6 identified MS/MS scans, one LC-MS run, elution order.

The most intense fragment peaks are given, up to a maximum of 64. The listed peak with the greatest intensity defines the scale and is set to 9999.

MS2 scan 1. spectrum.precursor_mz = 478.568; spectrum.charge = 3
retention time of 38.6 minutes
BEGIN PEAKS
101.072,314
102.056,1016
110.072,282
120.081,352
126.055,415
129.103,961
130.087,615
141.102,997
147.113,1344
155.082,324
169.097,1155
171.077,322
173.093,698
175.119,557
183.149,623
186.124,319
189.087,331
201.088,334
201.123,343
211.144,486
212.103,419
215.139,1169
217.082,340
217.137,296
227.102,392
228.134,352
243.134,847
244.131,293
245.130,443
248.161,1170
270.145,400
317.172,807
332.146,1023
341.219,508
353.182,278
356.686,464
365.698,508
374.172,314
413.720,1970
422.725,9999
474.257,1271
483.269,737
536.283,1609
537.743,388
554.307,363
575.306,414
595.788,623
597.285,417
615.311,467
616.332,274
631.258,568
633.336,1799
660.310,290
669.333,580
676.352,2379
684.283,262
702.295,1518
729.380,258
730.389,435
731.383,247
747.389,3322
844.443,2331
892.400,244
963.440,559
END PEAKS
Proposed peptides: {"KDEEEAPPPTYR at M+2": "good, 90%"}
Protein match: E3 ubiquitin-protein ligase HERC2 (HERC2, A0A8V0XEM6)
Marked peaks:
- 102.06: E immonium
- 175.12: y1
- 227.10: b2-NH3
- 244.13: b2
- 317.17: y5++
- 365.70: y6++
- 536.28: y4
- 631.26: b5
- 633.34: y5
- 684.28: b6-H2O
- 702.30: b6
- 730.39: y6

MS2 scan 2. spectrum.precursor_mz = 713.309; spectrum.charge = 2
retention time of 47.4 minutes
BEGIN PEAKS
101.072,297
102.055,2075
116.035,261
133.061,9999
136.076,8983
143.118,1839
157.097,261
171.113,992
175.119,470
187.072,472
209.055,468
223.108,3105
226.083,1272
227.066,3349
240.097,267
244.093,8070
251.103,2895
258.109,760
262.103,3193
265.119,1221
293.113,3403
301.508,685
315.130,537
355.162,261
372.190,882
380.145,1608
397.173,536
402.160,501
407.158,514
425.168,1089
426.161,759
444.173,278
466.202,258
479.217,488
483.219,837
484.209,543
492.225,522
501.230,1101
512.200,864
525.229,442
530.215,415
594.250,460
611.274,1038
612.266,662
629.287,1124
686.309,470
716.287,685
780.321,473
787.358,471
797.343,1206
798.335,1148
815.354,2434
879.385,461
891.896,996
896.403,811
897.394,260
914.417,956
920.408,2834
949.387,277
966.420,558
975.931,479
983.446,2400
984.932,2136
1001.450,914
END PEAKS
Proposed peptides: {"VGSQEQGEVSYEN": "firm, 99%"}
Protein match: Thimet oligopeptidase (THOP1, A0A8V1AES1)
Termini: one end was not made by the enzyme
Marked peaks:
- 101.07: Q immonium
- 102.06: E immonium
- 116.04: y1-NH3
- 133.06: y1
- 136.08: Y immonium
- 157.10: b2
- 187.07: GE internal
- 223.11: SY-CO internal
- 240.10: QE-H2O internal
- 244.09: y2-H2O
- 251.10: SY internal
- 258.11: QE internal
- 262.10: y2
- 265.12: YE-CO internal
- 293.11: YE internal
- 315.13: EQG internal
- 355.16: b4-NH3
- 372.19: b4
- 380.15: SYE internal
- 402.16: GSQE internal
- 407.16: y3-H2O
- 425.17: y3
- 444.17: EQGE internal
- 479.22: EVSY internal
- 483.22: b5-H2O
- 484.21: b5-NH3
- 501.23: b5
- 512.20: y4
- 594.25: y5-NH3
- 611.27: y5
- 612.27: b6-NH3
- 629.29: b6
- 686.31: b7
- 787.36: a8
- 797.34: y7
- 798.34: b8-NH3
- 815.35: b8
- 896.40: b9-H2O
- 897.39: b9-NH3
- 914.42: b9
- 983.45: b10-H2O
- 1001.45: b10

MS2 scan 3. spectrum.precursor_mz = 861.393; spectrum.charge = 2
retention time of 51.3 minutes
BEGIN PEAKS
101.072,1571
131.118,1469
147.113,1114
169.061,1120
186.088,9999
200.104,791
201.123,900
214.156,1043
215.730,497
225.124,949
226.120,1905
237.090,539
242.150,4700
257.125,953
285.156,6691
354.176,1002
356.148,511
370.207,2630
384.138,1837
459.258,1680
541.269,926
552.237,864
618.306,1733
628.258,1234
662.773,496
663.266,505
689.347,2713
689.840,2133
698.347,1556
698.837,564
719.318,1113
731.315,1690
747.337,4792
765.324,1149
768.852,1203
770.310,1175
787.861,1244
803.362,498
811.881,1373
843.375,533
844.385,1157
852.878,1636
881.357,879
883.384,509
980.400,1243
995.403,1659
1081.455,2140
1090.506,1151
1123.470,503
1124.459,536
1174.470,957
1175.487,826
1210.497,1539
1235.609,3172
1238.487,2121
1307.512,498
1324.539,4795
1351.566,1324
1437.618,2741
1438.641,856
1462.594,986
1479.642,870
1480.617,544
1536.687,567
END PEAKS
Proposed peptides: {"IQQLNENAEEEEM[Oxidation]K at M+1": "firm, 99%"}
Protein match: Kinetochore protein NUF2 (NUF2, A0A140T8H9)
Marked peaks:
- 101.07: Q immonium
- 147.11: y1
- 214.16: a2
- 225.12: b2-NH3
- 242.15: b2
- 370.21: b3
- 552.24: y4
- 663.27: y5-H2O
- 731.32: y12-H2O++
- 881.36: y7
- 995.40: y8
- 1124.46: y9
- 1238.49: y10
- 1351.57: y11
- 1462.59: y12-NH3
- 1479.64: y12

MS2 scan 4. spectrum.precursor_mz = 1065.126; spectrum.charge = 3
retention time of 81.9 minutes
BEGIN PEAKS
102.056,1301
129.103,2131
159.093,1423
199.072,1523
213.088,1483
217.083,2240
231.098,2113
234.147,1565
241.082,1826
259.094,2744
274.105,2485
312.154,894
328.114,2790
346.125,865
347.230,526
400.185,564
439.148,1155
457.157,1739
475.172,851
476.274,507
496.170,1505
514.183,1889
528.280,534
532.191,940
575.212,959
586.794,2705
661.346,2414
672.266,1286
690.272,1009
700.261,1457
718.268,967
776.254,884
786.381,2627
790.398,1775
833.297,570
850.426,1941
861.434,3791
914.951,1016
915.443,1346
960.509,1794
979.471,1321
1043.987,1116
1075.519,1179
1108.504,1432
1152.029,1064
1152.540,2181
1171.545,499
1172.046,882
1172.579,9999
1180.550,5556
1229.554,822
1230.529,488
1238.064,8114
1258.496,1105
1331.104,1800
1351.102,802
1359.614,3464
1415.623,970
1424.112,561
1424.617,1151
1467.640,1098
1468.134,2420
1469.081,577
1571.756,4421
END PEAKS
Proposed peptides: {"EESEGWDGSEEEEKPSSQPDVAEGQELSK at M+1": "firm, 99%"}
Protein match: Folliculin (FLCN, E1BQH1)
Marked peaks:
- 102.06: a1
- 129.10: y1-H2O
- 159.09: W immonium
- 199.07: ES-H2O internal
- 213.09: PD internal
- 217.08: ES internal
- 231.10: a2
- 234.15: y2
- 241.08: b2-H2O
- 259.09: b2
- 274.11: SEG internal
- 312.15: PDV internal
- 328.11: b3-H2O
- 346.13: b3
- 347.23: y3
- 400.19: PSSQ internal
- 457.16: b4-H2O
- 475.17: b4
- 476.27: y4
- 514.18: b5-H2O
- 532.19: b5
- 586.79: y11++
- 661.35: y6
- 690.27: a6
- 700.26: b6-H2O
- 718.27: b6
- 786.38: y15++
- 790.40: y7
- 833.30: b7
- 850.43: y16++
- 861.43: y8
- 914.95: y17++
- 960.51: y9
- 979.47: y18++
- 1043.99: y19++
- 1075.52: y10
- 1108.50: y20++
- 1152.03: y21++
- 1152.54: y21++ 13C
- 1171.55: y22-H2O++
- 1172.05: y22-NH3++
- 1172.58: y11
- 1180.55: y22++
- 1229.55: y23-NH3++
- 1238.06: y23++
- 1331.10: y24++
- 1351.10: y25-NH3++
- 1359.61: y25++
- 1415.62: y26-NH3++
- 1424.11: y26++
- 1424.62: y26++ 13C
- 1467.64: y27++
- 1468.13: y27++ 13C
- 1571.76: y15

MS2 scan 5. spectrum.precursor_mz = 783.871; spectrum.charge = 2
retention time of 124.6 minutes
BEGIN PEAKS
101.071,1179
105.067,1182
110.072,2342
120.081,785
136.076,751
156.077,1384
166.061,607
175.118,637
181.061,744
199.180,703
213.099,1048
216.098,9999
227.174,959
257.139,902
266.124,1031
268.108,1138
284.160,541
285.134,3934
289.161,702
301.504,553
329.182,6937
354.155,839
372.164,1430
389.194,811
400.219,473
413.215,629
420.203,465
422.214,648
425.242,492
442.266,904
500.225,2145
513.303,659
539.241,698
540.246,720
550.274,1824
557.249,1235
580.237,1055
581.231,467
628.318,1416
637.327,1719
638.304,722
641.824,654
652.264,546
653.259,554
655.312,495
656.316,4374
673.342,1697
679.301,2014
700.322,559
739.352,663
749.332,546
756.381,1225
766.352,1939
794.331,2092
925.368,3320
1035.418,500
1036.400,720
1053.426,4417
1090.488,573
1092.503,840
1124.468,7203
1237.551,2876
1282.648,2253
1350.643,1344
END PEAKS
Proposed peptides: {"SQLLAQMDVC[Carbamidomethyl]MGGR at M+1": "firm, 99%"}
Protein match: ATP-dependent zinc metalloprotease YME1L1 (YME1L1, Q5ZIG8)
Marked peaks:
- 101.07: Q immonium
- 175.12: y1
- 199.18: LL-CO internal
- 216.10: b2
- 227.17: LL internal
- 289.16: y3
- 329.18: b3
- 420.20: y4
- 425.24: b4-NH3
- 442.27: b4
- 513.30: b5
- 580.24: y5
- 679.30: y6
- 794.33: y7
- 925.37: y8
- 1035.42: y9-H2O
- 1036.40: y9-NH3
- 1053.43: y9
- 1124.47: y10
- 1237.55: y11
- 1350.64: y12

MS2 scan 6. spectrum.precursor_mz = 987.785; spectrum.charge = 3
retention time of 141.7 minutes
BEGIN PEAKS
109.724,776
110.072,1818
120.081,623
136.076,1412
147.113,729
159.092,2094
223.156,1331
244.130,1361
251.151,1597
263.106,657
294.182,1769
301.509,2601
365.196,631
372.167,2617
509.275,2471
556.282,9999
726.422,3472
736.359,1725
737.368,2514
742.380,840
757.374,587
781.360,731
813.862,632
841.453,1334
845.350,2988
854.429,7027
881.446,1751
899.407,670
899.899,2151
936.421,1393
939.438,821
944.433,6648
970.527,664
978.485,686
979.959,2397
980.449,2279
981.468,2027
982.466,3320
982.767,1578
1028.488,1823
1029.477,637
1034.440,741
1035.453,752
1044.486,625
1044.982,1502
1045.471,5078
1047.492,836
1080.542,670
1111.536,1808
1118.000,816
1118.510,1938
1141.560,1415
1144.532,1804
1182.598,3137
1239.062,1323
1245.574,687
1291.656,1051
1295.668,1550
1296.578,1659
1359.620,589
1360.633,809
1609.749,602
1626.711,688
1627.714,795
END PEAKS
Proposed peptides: {"PSWNNQFEAPWNNQHEQPPWGGGQR": "good, 90%"}
Protein match: Calcium homeostasis endoplasmic reticulum protein (CHERP, A0A8V1AEL1)
Termini: one end was not made by the enzyme
Marked peaks:
- 110.07: H immonium
- 120.08: F immonium
- 159.09: W immonium
- 757.37: y7
- 854.43: y8
- 944.43: y16++
- 979.96: y17++
- 982.47: y9
- 1035.45: y18-H2O++
- 1044.49: y18++
- 1044.98: y18++ 13C
- 1111.54: y10
- 1118.00: y19++
- 1118.51: y19++ 13C
- 1239.06: y21++
- 1359.62: y12-NH3
- 1360.63: y12-NH3 13C

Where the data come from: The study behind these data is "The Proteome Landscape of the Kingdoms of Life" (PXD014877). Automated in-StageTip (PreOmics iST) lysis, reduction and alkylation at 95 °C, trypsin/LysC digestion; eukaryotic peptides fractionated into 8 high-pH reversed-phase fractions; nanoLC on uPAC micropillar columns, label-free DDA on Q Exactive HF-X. Recorded for this sample: organism: Gallus gallus; fraction: high-pH fraction 7. For digestion, trypsin was used. The experiment used HCD for fragmentation.